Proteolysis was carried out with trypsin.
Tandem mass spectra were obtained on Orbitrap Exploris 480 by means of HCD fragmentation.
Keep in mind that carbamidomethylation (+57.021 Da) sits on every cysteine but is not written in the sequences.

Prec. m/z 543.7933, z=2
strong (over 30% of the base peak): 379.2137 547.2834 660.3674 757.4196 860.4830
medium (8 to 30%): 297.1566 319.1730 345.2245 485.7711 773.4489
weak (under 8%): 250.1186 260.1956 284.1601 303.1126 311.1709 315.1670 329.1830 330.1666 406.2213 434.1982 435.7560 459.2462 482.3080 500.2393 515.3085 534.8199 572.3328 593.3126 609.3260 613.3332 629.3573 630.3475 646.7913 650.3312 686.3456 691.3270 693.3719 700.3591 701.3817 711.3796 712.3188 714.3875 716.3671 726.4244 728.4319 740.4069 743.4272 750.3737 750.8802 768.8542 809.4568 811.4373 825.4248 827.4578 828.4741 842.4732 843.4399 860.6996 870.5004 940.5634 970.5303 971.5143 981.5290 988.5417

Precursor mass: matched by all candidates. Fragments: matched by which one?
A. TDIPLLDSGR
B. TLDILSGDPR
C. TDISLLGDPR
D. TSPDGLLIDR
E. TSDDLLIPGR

It is A, TDIPLLDSGR.

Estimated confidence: 99%
Peak labels: 319.1730: y_3; 330.1666: b_3; 379.2137: y_7(2+); 434.1982: y_4; 435.7560: y_8(2+); 547.2834: y_5; 660.3674: y_6; 757.4196: y_7; 870.5004: y_8